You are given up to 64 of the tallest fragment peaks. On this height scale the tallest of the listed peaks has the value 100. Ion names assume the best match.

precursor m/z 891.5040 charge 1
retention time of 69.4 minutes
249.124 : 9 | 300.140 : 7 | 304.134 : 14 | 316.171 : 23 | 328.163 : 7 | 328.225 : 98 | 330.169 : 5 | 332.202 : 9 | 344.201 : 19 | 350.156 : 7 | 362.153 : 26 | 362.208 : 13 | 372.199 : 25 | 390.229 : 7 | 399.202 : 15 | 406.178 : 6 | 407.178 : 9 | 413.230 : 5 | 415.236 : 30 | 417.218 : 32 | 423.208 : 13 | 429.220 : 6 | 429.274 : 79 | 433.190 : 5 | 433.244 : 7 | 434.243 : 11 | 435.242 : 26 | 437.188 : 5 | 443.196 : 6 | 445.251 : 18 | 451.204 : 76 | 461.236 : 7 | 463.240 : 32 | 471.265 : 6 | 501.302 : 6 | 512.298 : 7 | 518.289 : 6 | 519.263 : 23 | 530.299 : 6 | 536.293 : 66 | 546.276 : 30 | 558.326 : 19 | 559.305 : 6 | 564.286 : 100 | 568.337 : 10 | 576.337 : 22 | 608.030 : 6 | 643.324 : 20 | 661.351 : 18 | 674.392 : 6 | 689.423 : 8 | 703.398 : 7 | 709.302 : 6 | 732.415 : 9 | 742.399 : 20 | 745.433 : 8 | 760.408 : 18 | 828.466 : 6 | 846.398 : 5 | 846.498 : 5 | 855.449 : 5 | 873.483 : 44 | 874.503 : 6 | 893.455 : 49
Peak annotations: [(249.124, "FT internal"), (316.171, "b3+"), (328.225, "y3+"), (332.202, "AIF internal"), (344.201, "IFT-H2O internal"), (362.208, "IFT internal"), (429.274, "y4+"), (433.244, "AIFT internal"), (435.242, "a4+"), (445.251, "FTPV internal"), (463.240, "b4+"), (536.293, "a5+"), (546.276, "b5-H2O+"), (558.326, "y5-H2O+"), (564.286, "b5+"), (576.337, "y5+"), (643.324, "b6-H2O+"), (661.351, "b6+"), (689.423, "y6+"), (732.415, "a7+"), (742.399, "b7-H2O+"), (760.408, "b7+"), (873.483, "prec-H2O+")]
Match: MAIFTPVI (99%)
Modifications: none; Calculated monoisotopic mass: 890.4936 Da; Mass error: +3.5 ppm; Taxon: Homo sapiens; Neutral mass: 890.497 Da; Stretches of unproven order: M1-A2

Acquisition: Sample species: Homo sapiens. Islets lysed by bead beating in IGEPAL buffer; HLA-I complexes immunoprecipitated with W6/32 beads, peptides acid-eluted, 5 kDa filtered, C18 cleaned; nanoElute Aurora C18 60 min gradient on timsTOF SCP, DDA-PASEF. Experimental condition: material: pancreatic islets; clinical group: non-diabetic donor; treatment: none (untreated); extract: HLA class I-bound peptides (W6/32 immunoprecipitation). Enzyme field: none; sample not digested. The instrument was timsTOF SCP.